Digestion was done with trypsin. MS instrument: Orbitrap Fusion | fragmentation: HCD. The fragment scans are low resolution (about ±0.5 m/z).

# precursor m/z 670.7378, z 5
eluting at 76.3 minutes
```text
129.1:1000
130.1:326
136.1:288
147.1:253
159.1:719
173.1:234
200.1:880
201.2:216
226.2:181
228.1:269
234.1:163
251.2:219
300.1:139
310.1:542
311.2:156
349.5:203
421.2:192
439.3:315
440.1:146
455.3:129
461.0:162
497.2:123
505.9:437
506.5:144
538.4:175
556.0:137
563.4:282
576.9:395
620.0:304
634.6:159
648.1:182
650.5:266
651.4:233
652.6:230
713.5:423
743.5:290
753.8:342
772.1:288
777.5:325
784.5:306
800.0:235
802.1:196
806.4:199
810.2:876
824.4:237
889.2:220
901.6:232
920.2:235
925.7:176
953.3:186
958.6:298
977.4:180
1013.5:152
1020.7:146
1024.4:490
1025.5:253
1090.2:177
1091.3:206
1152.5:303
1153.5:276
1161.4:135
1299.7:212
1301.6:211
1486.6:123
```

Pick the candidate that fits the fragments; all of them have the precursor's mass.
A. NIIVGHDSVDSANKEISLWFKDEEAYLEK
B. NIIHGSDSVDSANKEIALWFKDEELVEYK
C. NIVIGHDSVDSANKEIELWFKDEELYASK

B - NIIHGSDSVDSANKEIALWFKDEELVEYK. Matched b and y fragment ions: 8 for A, 21 for B and 7 for C.

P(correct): 99%
Fragment ions: y1 147.1, y2 310.1, y3 439.3, y4 538.4, y7++ 455.3, y8 1024.4, y9 1152.5, y9++ 576.9, y10 1299.7, y10++ 650.5, y11++ 743.5, y12++ 800.0, y16++ 1020.7, b2 228.1, b8 824.4, b11++ 563.4, b15++ 784.5, y1-H2O 129.1, y3-H2O 421.2, b8-H2O 806.4, a2 200.1, immonium Y 136.1, immonium W 159.1, y8 isotope 1025.5, y9 isotope 1153.5